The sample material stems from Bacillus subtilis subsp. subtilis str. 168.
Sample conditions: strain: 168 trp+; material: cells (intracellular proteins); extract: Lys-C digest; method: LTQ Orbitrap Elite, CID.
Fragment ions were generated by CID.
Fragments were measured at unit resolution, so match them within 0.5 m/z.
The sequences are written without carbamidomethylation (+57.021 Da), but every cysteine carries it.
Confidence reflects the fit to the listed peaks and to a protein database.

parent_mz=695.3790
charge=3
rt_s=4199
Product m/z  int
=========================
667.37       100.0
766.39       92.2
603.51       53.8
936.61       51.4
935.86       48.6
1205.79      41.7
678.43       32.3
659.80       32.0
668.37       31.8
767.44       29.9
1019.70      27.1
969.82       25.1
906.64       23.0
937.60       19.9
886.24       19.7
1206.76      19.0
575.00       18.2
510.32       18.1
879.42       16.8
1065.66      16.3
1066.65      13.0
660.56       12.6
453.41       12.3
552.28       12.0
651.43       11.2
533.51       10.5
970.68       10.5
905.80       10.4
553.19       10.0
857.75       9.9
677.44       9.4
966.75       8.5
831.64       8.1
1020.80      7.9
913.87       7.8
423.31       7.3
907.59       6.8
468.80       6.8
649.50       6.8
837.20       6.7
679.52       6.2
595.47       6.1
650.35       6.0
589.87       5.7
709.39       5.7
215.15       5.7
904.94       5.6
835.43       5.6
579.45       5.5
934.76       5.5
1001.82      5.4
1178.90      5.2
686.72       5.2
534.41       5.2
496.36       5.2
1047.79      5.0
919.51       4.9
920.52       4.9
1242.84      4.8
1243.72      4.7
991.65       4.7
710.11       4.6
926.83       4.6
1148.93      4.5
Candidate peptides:
- TIVGPEVPLIEGLVDEFEK (confidence 0.99)
Elemental formula: C96H154N20O31
Monoisotopic mass: 2083.1089 Da
Precursor error: +3.0 ppm
Matched intensity: 80%
Backbone bonds with an ion: 12 of 18
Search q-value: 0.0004
Neutral mass: 2083.115 Da
Residues the ladder does not order: T1-I2, P5-L9, F17-E18
Assignments: {"667.37": "y5", "766.39": "y6", "603.51": "b12++", "936.61": "y8", "935.86": "y17++", "1205.79": "b12", "678.43": "b7-H2O", "659.80": "b13++", "668.37": "y5 isotope", "767.44": "y6 isotope", "1019.70": "b10", "969.82": "b18++", "906.64": "b9", "937.60": "y8 isotope", "886.24": "y16++", "1206.76": "b12 isotope", "575.00": "b11++", "510.32": "b10++", "879.42": "y7", "1065.66": "y9", "1066.65": "y9 isotope", "552.28": "y4", "533.51": "y9++", "857.75": "y15++", "831.64": "b16++", "1020.80": "b10 isotope", "423.31": "y3", "907.59": "b9 isotope", "468.80": "y8++", "679.52": "b7-H2O isotope", "589.87": "y10++", "215.15": "b2", "579.45": "b6-H2O", "919.51": "y8-NH3"}